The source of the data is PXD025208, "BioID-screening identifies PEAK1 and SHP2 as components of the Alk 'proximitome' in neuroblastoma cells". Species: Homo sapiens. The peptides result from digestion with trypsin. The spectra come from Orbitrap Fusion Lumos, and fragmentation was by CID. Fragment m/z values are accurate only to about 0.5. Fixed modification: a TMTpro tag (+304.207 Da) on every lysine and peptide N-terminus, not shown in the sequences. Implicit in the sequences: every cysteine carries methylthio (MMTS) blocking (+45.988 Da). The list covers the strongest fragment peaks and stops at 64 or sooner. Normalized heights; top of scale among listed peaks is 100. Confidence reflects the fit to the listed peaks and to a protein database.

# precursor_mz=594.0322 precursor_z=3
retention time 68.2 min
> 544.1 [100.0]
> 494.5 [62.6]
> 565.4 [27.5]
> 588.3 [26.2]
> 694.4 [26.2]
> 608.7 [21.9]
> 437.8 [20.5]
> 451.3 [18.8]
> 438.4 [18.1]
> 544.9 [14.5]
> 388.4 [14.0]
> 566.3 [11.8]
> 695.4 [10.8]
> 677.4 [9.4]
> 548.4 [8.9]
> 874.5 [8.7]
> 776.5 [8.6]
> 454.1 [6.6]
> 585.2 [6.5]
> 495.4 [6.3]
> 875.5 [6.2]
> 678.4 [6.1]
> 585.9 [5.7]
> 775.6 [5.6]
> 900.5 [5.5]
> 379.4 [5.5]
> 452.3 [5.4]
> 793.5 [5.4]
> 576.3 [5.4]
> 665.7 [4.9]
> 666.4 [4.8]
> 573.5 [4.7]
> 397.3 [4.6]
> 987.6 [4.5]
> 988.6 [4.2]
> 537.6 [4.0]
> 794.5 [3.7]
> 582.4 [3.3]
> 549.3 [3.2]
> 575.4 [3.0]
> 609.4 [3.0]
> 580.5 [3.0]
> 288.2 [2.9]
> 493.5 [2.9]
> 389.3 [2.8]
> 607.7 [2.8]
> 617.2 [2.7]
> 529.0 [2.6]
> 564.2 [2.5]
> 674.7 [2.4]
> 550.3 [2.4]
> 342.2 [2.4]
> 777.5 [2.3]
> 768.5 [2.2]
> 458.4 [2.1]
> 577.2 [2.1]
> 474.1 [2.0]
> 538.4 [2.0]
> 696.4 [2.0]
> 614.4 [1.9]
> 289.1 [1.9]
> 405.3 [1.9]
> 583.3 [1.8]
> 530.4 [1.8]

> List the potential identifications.
GNVSLVLVENK
Chance of being right: 0.99
Next best: none

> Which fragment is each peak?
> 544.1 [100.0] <b8++>
> 494.5 [62.6] <b7++>
> 565.4 [27.5] <y2>
> 588.3 [26.2] <precursor-H2O+++>
> 694.4 [26.2] <y3>
> 608.7 [21.9] <b9++>
> 437.8 [20.5] <b6++>
> 451.3 [18.8] <y1>
> 438.4 [18.1] <none>
> 544.9 [14.5] <none>
> 388.4 [14.0] <b5++>
> 566.3 [11.8] <y2 M+1>
> 695.4 [10.8] <y3 M+1>
> 677.4 [9.4] <y3-NH3>
> 548.4 [8.9] <y2-NH3>
> 874.5 [8.7] <b6>
> 776.5 [8.6] <y4-NH3>
> 454.1 [6.6] <none>
> 585.2 [6.5] <none>
> 495.4 [6.3] <none>
> 875.5 [6.2] <b6 M+1>
> 678.4 [6.1] <none>
> 585.9 [5.7] <none>
> 775.6 [5.6] <none>
> 900.5 [5.5] <none>
> 379.4 [5.5] <none>
> 452.3 [5.4] <y1 M+1>
> 793.5 [5.4] <y4>
> 576.3 [5.4] <none>
> 665.7 [4.9] <none>
> 666.4 [4.8] <none>
> 573.5 [4.7] <none>
> 397.3 [4.6] <none>
> 987.6 [4.5] <b7>
> 988.6 [4.2] <none>
> 537.6 [4.0] <none>
> 794.5 [3.7] <none>
> 582.4 [3.3] <none>
> 549.3 [3.2] <y2-NH3 M+1>
> 575.4 [3.0] <b3>
> 609.4 [3.0] <none>
> 580.5 [3.0] <none>
> 288.2 [2.9] <none>
> 493.5 [2.9] <none>
> 389.3 [2.8] <none>
> 607.7 [2.8] <none>
> 617.2 [2.7] <none>
> 529.0 [2.6] <none>
> 564.2 [2.5] <none>
> 674.7 [2.4] <none>
> 550.3 [2.4] <none>
> 342.2 [2.4] <none>
> 777.5 [2.3] <y4-NH3 M+1>
> 768.5 [2.2] <none>
> 458.4 [2.1] <none>
> 577.2 [2.1] <none>
> 474.1 [2.0] <none>
> 538.4 [2.0] <none>
> 696.4 [2.0] <none>
> 614.4 [1.9] <none>
> 289.1 [1.9] <none>
> 405.3 [1.9] <none>
> 583.3 [1.8] <none>
> 530.4 [1.8] <none>

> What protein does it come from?
ALK tyrosine kinase receptor (ALK, Q9UM73), residues 562 to 572.

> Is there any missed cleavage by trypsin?
No missed cleavages.